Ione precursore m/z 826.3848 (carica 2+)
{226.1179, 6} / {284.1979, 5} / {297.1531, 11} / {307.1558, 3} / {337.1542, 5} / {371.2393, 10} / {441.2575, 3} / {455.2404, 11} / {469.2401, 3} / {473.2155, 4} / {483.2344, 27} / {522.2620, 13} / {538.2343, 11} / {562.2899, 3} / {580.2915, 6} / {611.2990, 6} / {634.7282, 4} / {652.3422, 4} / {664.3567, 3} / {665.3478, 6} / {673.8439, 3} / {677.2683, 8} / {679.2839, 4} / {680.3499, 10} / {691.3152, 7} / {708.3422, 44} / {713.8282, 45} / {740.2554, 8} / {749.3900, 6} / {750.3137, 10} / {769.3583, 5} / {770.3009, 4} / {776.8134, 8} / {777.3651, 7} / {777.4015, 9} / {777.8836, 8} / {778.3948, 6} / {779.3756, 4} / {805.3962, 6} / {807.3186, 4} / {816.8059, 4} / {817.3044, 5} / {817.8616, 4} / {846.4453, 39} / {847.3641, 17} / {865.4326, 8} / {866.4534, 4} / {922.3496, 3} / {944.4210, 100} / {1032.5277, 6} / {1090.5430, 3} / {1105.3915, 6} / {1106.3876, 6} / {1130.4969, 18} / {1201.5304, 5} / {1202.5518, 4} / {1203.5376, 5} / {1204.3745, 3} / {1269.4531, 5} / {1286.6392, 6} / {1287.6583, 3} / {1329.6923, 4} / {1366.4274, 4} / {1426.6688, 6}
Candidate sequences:
  PQPQAWPPPDS(ph)PVR (0.99)
Formula: C72H107N20O23P
Calculated mass: 1650.7556 Da
Mass error: -0.3 ppm
Share of listed intensity explained: 66%
Bond coverage: 8 of 13
Species: Homo sapiens
Specificity: one end was not made by the enzyme
Order taken from the database: P1-Q2, P3-Q4, P9-D10, P12-R14
Assigned peaks:
| m/z | ion |
|---|---|
| 226.1179 | b2 |
| 297.1531 | PQA internal |
| 371.2393 | y3 |
| 483.2344 | PQAW internal |
| 522.2620 | b5 |
| 538.2343 | y4 |
| 652.3422 | y6-98 |
| 680.3499 | a6 |
| 691.3152 | b6-17 |
| 708.3422 | b6 |
| 713.8282 | y12(2+) |
| 749.3900 | y7-98 |
| 750.3137 | y6 |
| 777.4015 | p-98(2+) |
| 805.3962 | b7 |
| 817.8616 | p-17(2+) |
| 846.4453 | y8-98 |
| 847.3641 | y7 |
| 944.4210 | y8 |
| 1032.5277 | y9-98 |
| 1130.4969 | y9 |
| 1201.5304 | y10 |

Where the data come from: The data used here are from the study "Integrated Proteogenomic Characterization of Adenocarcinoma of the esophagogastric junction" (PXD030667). Organism of origin: Homo sapiens. Protease: trypsin. The experiment used autoflex as its mass spectrometer.